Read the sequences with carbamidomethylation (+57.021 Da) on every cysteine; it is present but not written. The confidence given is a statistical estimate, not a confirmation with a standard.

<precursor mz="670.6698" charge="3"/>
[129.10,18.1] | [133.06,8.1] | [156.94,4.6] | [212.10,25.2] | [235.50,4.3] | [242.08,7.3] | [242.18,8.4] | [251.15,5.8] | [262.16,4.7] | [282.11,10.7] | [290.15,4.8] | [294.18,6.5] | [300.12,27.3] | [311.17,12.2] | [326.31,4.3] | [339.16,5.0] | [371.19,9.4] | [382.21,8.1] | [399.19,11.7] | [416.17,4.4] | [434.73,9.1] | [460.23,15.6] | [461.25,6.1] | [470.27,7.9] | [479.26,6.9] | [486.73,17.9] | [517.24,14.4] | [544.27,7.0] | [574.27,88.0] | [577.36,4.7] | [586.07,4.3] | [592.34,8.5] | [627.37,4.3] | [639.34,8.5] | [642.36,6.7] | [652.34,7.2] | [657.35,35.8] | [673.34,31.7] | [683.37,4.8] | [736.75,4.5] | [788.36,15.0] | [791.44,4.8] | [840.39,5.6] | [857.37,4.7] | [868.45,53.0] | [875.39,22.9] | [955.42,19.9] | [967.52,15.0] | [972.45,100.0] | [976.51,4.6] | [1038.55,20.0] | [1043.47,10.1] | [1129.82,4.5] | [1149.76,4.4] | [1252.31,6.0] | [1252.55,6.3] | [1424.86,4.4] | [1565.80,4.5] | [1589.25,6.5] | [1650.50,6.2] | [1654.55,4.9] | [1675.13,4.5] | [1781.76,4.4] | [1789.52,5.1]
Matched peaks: y1 (133.06), y5 (460.23), y6 (517.24), y7 (574.27), y8 (673.34), y9 (788.36), y10 (875.39), y11 (972.45), y11 2+ (486.73), y12 (1043.47), b2 (242.18), b7 (657.35), b9 (868.45), b9 2+ (434.73), b10 (967.52), b11 (1038.55), y10-H2O (857.37), y11-NH3 (955.42), b7-H2O (639.34), PN internal (212.10), PSD-H2O internal (282.11), PSD internal (300.12), PNV internal (311.17), APNV internal (382.21), PSDV internal (399.19), PNVAP internal (479.26)
Hits:
1. IKTDGAAPNVAPSDVGGGGGRN [very high, 99%]
Molecular formula: C82H136N28O31
Calculated monoisotopic mass: 2008.9926 Da
Precursor mass error: -2.5 ppm
Share of listed intensity explained: 73%
Backbone bonds with an ion: 12 of 21
From protein: Contactin-1 (CNTN1, Q12860)
Residues: 699-720
Precursor neutral mass: 2008.988 Da
Order taken from the database: I1-K2, T3-A7, P8-N9, G18-R21

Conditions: Species: Homo sapiens. Sample conditions: clinical group: histologically normal; time: adult; material: spinal cord; extract: basic reversed-phase peptide fractionation; method: basic reversed-phase fractionation, LTQ Orbitrap Elite; fraction: 23. How were the ions fragmented? By HCD.